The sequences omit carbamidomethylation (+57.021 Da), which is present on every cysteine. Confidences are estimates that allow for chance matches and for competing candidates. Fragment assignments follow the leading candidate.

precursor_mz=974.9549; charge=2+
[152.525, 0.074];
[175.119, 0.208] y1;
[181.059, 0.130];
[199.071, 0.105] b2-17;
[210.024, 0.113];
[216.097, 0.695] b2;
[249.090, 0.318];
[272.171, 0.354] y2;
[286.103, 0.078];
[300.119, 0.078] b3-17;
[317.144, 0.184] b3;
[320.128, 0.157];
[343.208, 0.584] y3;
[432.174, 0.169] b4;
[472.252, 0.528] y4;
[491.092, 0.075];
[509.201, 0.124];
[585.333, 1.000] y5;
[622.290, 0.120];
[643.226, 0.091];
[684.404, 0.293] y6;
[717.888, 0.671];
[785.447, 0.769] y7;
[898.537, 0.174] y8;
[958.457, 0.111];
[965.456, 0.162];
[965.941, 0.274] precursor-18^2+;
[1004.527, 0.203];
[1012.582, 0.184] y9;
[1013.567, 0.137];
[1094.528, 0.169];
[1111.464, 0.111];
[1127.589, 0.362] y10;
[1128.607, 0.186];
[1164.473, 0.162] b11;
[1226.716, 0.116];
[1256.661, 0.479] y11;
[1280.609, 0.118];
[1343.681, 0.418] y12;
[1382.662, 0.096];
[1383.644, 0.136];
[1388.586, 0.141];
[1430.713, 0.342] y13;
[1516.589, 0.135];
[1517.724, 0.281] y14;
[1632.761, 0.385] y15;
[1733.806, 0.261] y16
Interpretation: SQTDSSSEDNITVIEAPR - 0.99
Elemental formula: C78H129N23O35; Theoretical neutral mass: 1947.9021 Da; Precursor mass error: -3.5 ppm; Explained intensity: 69%; Backbone bonds with an ion: 16 of 17; Measured neutral mass: 1947.895 Da

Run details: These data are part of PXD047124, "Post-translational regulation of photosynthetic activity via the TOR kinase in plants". The sample comes from Nicotiana benthamiana. Sample details: material: leaf; treatment: biotin labelling; time: 2 h; extract: streptavidin enrichment of biotinylated proteins. The digesting enzyme was trypsin. MS/MS on Q Exactive, fragmentation by HCD.